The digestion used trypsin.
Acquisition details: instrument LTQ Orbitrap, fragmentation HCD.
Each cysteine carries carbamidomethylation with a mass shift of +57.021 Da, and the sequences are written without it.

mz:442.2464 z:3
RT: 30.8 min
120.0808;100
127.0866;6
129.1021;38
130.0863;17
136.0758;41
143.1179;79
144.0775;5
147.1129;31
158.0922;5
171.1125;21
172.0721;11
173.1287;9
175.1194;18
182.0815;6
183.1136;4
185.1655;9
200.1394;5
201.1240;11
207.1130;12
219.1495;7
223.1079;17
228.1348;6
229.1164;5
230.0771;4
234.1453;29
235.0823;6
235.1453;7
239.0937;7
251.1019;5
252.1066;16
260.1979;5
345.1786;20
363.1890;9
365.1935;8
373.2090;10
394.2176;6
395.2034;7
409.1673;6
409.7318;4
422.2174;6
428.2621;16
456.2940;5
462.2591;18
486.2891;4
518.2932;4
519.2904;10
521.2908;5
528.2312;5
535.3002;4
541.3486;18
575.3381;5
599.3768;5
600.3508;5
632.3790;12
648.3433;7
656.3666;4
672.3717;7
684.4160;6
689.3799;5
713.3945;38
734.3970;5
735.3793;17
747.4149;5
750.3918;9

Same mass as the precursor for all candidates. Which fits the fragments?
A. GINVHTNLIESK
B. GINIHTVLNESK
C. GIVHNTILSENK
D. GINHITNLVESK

GINHITNLVESK, labeled D.

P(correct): 99%
Peak identities: 147.1129 -> y1, 234.1453 -> y2, 363.1890 -> y3, 462.2591 -> y4, 575.3381 -> y5, 689.3799 -> y6, 171.1125 -> b2, 422.2174 -> b4, 535.3002 -> b5, 750.3918 -> b7, 129.1021 -> y1-H2O, 130.0863 -> y1-NH3, 345.1786 -> y3-H2O, 143.1179 -> a2, 394.2176 -> a4, 365.1935 -> int. INH